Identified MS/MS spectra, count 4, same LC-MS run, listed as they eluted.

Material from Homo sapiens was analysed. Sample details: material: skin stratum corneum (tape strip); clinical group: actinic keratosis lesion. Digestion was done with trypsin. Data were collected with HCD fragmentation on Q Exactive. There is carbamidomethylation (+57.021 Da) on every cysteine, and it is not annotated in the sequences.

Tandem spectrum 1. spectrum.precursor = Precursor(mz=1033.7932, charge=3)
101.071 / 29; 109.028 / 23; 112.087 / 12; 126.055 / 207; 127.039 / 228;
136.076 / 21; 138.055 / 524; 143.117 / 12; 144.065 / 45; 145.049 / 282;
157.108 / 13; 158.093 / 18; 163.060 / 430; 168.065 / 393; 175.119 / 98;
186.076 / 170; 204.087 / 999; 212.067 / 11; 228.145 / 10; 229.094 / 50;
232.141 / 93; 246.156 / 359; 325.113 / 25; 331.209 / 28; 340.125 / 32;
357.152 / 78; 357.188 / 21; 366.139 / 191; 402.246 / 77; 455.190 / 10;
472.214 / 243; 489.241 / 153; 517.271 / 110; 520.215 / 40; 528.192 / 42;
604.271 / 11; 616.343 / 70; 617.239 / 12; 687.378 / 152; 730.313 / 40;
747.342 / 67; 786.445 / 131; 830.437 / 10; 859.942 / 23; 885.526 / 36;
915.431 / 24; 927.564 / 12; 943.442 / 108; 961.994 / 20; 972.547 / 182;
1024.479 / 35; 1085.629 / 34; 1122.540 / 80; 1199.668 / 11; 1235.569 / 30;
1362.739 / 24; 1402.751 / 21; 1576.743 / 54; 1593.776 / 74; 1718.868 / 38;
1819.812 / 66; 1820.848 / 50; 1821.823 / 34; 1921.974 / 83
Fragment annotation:
175.12 → y1
232.14 → y2
331.21 → y3
402.25 → y4
517.27 → y5
616.34 → y6
687.38 → y7
786.45 → y8
972.55 → y10
1085.63 → y11
1199.67 → y12
1362.74 → y13
229.09 → b2
357.15 → b3
520.22 → b4
747.34 → b6
157.11 → y1-H2O
158.09 → y1-NH3
212.07 → b2-NH3
340.13 → b3-NH3
730.31 → b6-NH3
915.43 → b8-H2O
138.06 → HexNAc fragment oxonium
144.07 → HexNAc fragment oxonium
168.07 → HexNAc-2H2O oxonium
186.08 → HexNAc-H2O oxonium
204.09 → HexNAc oxonium
366.14 → HexHexNAc oxonium
528.19 → Hex2HexNAc oxonium
859.94 → Y0²⁺
1718.87 → Y0
1921.97 → Y1
101.07 → Imm-Q
112.09 → Imm-R-NH3
136.08 → Imm-Y
Best hit: NNQYN[Glycan:HexNAc2Hex6]ISVVAVDAVGR via the M+2 peak, 0.90

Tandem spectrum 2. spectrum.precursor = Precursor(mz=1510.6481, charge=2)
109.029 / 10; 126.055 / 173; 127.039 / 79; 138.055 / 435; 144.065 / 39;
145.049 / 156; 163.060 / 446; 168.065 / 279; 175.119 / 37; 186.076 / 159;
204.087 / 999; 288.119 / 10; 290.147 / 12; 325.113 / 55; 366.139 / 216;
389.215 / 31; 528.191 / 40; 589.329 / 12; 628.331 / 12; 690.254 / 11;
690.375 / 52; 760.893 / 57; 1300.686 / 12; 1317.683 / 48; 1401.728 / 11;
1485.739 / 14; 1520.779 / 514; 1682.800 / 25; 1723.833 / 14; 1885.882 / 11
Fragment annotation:
175.12 → y1
290.15 → y2
389.22 → y3
589.33 → y5
690.38 → y6
288.12 → b3
628.33 → b6
138.06 → HexNAc fragment oxonium
144.07 → HexNAc fragment oxonium
168.07 → HexNAc-2H2O oxonium
186.08 → HexNAc-H2O oxonium
204.09 → HexNAc oxonium
366.14 → HexHexNAc oxonium
528.19 → Hex2HexNAc oxonium
760.89 → Y1²⁺
1317.68 → Y0
1520.78 → Y1
1723.83 → Y2
Best hit: TGEIN[Glycan:HexNAc2Hex8]ITSIVDR, 0.90

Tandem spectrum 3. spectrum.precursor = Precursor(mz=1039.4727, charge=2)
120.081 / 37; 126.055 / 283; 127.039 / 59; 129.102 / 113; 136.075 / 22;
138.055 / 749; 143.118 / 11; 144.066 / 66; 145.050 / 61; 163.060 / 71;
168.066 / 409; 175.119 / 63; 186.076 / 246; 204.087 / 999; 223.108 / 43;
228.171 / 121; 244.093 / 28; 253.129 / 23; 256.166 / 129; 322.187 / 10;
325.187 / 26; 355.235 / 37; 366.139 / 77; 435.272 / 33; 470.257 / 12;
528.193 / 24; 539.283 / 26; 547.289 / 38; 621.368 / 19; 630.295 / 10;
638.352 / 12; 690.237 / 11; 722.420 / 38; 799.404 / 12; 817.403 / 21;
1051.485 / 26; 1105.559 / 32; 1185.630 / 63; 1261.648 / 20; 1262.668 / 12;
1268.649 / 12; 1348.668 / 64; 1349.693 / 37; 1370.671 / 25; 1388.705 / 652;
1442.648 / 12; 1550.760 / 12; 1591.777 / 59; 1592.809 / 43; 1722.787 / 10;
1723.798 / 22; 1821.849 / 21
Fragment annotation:
175.12 → y1
322.19 → y2
435.27 → y3
621.37 → y5
722.42 → y6
223.11 → a2
138.06 → HexNAc fragment oxonium
144.07 → HexNAc fragment oxonium
168.07 → HexNAc-2H2O oxonium
186.08 → HexNAc-H2O oxonium
204.09 → HexNAc oxonium
366.14 → HexHexNAc oxonium
528.19 → Hex2HexNAc oxonium
1185.63 → Y0
1388.71 → Y1
1591.78 → Y2
120.08 → Imm-F
136.08 → Imm-Y
Best hit: SYN[Glycan:HexNAc2Hex3]VTSVLFR, 0.90

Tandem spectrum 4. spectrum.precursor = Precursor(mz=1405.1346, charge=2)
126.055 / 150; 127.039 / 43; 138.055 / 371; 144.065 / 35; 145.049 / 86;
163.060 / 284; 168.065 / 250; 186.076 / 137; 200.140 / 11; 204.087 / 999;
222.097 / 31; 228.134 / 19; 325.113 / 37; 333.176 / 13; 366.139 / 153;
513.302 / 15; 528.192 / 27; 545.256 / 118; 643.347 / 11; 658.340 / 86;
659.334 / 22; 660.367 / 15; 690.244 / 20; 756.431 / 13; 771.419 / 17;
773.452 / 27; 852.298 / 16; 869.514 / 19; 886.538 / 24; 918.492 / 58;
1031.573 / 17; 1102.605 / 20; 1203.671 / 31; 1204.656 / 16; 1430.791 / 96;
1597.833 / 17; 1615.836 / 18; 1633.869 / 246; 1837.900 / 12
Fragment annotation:
333.18 → y3
545.26 → y5
658.34 → y6
771.42 → y7
918.49 → y8
1031.57 → y9
1102.61 → y10
1203.67 → y11
228.13 → b2
513.30 → b5
660.37 → b6
773.45 → b7
886.54 → b8
643.35 → b6-NH3
756.43 → b7-NH3
869.51 → b8-NH3
200.14 → a2
138.06 → HexNAc fragment oxonium
144.07 → HexNAc fragment oxonium
168.07 → HexNAc-2H2O oxonium
186.08 → HexNAc-H2O oxonium
204.09 → HexNAc oxonium
366.14 → HexHexNAc oxonium
528.19 → Hex2HexNAc oxonium
1430.79 → Y0
1633.87 → Y1
Best hit: N[Glycan:HexNAc2Hex6]ITAIFILPDEGK, 0.90